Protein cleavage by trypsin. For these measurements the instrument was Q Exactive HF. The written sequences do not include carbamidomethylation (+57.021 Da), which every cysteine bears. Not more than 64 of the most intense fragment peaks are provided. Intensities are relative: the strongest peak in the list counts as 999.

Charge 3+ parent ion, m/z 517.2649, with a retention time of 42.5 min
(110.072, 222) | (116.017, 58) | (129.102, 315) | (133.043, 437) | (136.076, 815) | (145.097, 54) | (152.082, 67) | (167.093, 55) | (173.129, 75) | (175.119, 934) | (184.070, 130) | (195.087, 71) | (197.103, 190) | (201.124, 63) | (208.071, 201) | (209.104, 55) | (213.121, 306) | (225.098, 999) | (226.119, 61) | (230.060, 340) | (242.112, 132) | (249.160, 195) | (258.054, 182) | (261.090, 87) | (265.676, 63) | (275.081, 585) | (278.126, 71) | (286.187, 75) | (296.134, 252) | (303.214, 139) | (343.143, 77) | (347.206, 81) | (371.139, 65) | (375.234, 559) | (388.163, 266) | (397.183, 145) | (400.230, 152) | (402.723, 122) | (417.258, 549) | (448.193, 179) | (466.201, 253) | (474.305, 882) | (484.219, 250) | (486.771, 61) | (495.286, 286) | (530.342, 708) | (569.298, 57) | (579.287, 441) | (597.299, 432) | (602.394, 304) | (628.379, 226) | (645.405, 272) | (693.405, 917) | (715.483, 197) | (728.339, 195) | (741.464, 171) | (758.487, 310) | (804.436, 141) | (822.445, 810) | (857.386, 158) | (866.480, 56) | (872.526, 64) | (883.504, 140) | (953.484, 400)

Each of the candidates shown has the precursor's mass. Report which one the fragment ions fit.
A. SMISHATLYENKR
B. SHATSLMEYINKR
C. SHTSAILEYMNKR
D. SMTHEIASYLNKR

Option B. Matched b and y ions: 5 for A, 16 for B, 8 for C and 8 for D.

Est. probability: 99%
Ion assignments:
b2: 225.098
y1: 175.119
y5: 693.405
imm Y: 136.076
y6: 822.445
y4: 530.342
y3: 417.258
b6-H2O: 579.287
b6: 597.299
y7: 953.484
b5-H2O: 466.201
b3: 296.134
b5: 484.219
imm H: 110.072
b7: 728.339
a2: 197.103
b8: 857.386
y3-NH3: 400.230
b4: 397.183
y6-H2O: 804.436
y2: 303.214
y6-H2O++: 402.723
ME internal: 261.090
y5++: 347.206
SL-CO internal: 173.129
y2-NH3: 286.187
b3-H2O: 278.126
y4++: 265.676
SL internal: 201.124
HA internal: 209.104